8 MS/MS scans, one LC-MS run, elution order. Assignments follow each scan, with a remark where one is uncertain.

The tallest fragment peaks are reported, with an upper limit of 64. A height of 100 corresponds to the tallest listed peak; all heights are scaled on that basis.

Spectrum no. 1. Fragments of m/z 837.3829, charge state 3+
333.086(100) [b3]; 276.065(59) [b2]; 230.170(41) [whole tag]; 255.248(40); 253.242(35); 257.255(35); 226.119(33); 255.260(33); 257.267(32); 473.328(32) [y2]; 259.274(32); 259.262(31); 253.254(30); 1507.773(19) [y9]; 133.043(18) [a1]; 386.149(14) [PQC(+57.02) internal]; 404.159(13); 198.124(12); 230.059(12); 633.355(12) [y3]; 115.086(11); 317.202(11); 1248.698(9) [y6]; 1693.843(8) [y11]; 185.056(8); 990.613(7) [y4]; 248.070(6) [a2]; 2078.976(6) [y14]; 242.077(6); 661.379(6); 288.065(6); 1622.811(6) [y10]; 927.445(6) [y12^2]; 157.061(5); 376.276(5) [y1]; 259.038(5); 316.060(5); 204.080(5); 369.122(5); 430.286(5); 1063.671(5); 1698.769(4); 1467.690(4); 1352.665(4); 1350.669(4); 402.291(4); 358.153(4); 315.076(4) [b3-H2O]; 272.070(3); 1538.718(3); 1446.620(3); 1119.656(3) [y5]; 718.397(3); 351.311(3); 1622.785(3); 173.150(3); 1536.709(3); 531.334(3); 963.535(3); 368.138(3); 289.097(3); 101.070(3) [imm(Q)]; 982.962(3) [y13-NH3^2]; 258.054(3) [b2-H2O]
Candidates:
1) C(+57.02)DGVPQC(+57.02)ADGSDEEK(+229.16)C(+57.02)PK(+229.16) (confident)

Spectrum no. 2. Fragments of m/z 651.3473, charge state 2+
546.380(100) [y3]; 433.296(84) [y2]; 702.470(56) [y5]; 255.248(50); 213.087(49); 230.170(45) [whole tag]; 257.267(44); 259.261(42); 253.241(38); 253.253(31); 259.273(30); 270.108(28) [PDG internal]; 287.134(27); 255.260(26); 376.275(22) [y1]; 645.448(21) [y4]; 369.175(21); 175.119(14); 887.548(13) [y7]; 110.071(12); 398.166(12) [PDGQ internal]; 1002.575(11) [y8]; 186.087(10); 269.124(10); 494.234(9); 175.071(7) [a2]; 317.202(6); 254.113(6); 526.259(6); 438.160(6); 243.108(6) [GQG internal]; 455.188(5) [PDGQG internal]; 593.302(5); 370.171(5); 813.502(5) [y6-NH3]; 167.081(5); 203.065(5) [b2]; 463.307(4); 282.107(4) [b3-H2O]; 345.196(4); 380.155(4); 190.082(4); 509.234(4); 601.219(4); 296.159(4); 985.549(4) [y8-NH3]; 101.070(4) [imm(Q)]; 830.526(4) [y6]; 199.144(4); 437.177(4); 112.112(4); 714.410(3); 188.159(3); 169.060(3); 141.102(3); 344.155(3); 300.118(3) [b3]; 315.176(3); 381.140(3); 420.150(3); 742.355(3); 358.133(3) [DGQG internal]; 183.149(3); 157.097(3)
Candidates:
1) DSPDGQGVLGK(+229.16) (confident)

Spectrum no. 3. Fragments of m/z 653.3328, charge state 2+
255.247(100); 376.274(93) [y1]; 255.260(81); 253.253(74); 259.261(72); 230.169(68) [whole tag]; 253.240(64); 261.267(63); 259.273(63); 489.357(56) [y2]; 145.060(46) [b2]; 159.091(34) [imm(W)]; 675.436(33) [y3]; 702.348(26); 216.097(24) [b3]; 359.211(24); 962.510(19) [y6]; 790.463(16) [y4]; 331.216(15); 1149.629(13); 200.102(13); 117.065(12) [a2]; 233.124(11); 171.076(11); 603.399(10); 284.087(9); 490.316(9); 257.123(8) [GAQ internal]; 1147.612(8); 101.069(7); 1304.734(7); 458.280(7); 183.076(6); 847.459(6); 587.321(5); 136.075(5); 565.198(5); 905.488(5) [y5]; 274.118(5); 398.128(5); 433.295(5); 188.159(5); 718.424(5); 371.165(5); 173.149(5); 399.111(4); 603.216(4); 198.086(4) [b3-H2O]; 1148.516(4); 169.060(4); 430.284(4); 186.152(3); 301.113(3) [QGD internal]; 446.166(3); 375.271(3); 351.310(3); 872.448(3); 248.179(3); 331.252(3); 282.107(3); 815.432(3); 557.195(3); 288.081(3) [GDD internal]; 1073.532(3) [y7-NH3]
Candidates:
1) SGAQGDDWIK(+229.16) (confident)

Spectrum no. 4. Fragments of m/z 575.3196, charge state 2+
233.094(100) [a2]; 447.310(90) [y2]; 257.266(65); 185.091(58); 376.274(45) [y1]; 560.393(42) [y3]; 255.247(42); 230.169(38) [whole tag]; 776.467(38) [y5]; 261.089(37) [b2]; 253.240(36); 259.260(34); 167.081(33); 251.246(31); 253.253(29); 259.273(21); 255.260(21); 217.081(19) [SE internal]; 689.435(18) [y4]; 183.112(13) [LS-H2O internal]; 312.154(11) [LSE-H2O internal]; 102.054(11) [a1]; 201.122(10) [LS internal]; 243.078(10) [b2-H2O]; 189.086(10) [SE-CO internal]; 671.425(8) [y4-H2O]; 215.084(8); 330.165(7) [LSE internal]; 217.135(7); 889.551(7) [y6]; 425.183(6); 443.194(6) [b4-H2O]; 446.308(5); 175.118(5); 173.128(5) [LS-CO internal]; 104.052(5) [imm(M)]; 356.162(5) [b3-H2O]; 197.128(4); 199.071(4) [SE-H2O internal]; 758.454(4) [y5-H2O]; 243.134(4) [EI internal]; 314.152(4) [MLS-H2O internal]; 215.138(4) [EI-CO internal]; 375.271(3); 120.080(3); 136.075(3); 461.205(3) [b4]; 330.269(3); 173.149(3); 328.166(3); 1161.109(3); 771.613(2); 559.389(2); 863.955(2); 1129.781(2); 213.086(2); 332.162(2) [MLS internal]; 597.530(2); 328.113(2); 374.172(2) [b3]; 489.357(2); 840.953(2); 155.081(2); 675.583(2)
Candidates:
1) EMLSEIAK(+229.16) (confident)

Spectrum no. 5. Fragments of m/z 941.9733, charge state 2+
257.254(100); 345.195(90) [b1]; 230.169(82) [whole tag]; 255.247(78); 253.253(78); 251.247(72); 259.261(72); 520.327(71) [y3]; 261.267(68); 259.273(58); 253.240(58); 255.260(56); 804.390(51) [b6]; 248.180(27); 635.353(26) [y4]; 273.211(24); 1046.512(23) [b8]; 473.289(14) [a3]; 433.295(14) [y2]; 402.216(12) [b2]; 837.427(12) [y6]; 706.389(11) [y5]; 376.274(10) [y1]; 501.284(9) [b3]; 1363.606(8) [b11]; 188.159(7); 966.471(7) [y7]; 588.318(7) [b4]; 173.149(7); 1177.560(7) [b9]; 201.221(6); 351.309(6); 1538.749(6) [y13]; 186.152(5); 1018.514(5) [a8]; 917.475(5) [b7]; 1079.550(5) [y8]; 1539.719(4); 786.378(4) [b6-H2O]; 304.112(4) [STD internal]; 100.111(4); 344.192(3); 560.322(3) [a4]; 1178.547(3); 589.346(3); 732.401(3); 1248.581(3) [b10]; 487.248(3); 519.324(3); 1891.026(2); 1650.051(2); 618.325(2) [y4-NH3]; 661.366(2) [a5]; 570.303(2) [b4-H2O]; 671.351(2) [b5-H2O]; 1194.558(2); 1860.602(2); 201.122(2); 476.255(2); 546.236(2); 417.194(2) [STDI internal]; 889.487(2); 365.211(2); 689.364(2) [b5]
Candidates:
1) (+229.16)-N(+0.98)GVSTDIEMAN(+0.98)SGK(+229.16) (confident)

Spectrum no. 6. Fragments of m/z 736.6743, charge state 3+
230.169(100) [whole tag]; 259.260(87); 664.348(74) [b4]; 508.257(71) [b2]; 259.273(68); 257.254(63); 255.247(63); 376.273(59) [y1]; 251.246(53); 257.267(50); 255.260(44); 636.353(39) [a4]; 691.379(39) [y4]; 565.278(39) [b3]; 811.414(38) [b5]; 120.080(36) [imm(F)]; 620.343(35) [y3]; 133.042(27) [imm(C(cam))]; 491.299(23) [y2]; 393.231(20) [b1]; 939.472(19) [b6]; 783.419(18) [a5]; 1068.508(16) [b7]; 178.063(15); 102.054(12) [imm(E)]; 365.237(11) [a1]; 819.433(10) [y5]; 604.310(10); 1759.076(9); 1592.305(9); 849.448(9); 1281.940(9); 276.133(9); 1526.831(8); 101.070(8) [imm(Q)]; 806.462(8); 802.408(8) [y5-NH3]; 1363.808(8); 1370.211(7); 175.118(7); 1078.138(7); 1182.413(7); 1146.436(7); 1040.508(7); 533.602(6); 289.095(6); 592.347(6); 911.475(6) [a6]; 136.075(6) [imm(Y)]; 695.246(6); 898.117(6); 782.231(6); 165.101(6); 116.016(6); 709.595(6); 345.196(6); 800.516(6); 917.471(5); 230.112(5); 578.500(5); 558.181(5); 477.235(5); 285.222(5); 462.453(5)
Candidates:
1) (+229.16)-YN(+0.98)GVFQEC(+57.02)C(+57.02)QAEDK(+229.16) via the M+1 peak (fairly confident)

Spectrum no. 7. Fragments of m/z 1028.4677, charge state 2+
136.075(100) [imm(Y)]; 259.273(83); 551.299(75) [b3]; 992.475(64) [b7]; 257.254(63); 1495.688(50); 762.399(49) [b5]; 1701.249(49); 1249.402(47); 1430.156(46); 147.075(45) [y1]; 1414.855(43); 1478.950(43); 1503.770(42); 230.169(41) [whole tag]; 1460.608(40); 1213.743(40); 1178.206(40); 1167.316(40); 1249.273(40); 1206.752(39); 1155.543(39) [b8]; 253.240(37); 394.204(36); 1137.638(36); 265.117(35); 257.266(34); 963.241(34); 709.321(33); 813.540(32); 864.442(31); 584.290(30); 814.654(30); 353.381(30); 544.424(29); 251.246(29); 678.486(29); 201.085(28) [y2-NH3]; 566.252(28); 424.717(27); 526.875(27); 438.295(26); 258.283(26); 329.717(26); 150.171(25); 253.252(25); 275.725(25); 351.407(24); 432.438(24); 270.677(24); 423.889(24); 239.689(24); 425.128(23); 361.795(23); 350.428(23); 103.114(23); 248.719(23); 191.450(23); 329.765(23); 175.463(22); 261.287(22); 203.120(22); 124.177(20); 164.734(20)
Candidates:
1) (+229.16)-AYSPNTEYVYEYEAQ (tentative)

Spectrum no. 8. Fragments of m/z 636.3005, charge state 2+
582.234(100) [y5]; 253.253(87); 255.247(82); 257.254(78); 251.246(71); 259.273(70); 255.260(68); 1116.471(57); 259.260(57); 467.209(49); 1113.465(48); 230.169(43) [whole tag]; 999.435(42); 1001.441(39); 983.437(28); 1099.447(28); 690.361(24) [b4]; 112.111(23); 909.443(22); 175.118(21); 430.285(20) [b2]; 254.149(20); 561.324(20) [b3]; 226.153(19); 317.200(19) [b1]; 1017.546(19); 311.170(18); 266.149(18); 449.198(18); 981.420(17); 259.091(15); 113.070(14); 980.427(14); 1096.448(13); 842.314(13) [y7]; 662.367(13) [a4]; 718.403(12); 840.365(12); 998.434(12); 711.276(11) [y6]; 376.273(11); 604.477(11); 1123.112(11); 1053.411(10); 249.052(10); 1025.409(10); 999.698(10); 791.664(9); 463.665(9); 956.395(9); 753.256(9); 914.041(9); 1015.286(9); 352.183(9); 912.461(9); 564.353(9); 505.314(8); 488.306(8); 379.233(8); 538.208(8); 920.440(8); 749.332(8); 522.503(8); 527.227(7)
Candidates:
1) (+229.16)-SLMEPTLDD plus a sodium ion in place of a proton (+21.982 Da), site not determined (doubtful)

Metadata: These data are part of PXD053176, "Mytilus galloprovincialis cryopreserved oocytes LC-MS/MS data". Taxonomy: Mytilus galloprovincialis. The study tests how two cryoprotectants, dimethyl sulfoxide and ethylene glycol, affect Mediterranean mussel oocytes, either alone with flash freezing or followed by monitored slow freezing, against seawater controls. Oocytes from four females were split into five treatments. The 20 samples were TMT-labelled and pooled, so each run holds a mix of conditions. Sample details: material: oocytes; multiplexed conditions: seawater control, DMSO 1.5 M, ethylene glycol 1.5 M, each cryoprotectant with flash freezing or monitored slow freezing; fraction: 1. Protease used: trypsin. Source instrument: LTQ Orbitrap Elite.